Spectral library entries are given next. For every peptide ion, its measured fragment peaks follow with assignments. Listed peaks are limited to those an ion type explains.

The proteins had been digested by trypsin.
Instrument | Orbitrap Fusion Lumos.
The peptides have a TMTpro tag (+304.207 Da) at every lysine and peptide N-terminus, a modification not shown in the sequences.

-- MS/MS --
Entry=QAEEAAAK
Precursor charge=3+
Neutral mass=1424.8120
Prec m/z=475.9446
#m/z|Relative intensity|label
305.215|25|cleaved tag
433.273|54|b1
451.321|100|y1
504.311|57|b2
522.358|71|y2
593.395|33|y3
605.355|4|a3
633.353|66|b3
664.432|6|y4
734.401|10|a4
744.384|5|b4-H2O
762.395|56|b4
833.430|14|b5
904.467|3|b6
Confidence: confident, 99%

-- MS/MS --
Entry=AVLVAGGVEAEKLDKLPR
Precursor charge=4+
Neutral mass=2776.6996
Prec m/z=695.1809
#m/z|Relative intensity|label
255.145|3|y2-NH3
272.171|13|y2
305.214|6|cleaved tag
348.256|4|a1
376.251|25|b1
385.255|4|y3
409.282|39|y4++
475.319|53|b2
493.328|5|y7+++
560.021|10|y9+++
560.408|3|a3
588.403|100|b3
674.070|9|y13+++
687.471|36|b4
697.751|15|y14+++
730.776|7|y15+++
739.490|6|y7++
758.508|15|b5
768.467|4|y16+++
768.801|9|y16+++ 13C
817.558|21|y4
904.048|21|y10++
932.584|7|y5
981.079|13|b14++
982.092|17|y12++
1010.604|40|y13++
1046.123|51|y14++
1095.659|24|y15++
1100.658|7|b9
1152.196|19|y16++
Confidence: confident, 99%

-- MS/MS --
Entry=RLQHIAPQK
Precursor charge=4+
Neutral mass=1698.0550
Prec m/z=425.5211
#m/z|Relative intensity|label
305.214|37|cleaved tag
420.260|71|b4++
451.319|100|y1
476.803|23|b5++
512.323|37|b6++
560.847|20|b7++
579.379|20|y2
Confidence: confident, 99%